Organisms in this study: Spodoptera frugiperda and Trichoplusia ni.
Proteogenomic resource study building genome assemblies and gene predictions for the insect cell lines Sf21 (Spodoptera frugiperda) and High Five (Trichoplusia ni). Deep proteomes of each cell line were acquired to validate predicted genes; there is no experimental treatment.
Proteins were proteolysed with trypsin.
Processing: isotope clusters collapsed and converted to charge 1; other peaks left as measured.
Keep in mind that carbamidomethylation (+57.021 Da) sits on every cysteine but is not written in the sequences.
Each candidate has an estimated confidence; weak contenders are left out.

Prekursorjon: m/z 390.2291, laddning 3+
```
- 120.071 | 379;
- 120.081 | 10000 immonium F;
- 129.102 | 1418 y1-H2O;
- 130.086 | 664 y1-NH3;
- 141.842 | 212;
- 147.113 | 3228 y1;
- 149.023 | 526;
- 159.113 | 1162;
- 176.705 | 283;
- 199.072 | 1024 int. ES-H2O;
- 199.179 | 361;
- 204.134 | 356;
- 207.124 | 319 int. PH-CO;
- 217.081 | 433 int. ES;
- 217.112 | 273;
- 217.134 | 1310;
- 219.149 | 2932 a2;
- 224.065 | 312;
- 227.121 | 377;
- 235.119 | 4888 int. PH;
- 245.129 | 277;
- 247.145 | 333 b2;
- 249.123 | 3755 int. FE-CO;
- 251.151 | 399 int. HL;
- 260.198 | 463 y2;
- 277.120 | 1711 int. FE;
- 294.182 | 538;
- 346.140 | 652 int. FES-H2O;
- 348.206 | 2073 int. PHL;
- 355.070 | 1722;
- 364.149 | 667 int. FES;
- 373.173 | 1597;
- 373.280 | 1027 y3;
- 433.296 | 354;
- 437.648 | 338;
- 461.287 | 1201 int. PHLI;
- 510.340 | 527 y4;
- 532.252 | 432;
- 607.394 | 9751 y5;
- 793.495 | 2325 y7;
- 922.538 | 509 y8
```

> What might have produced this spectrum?
VFESVPHLIK (99%)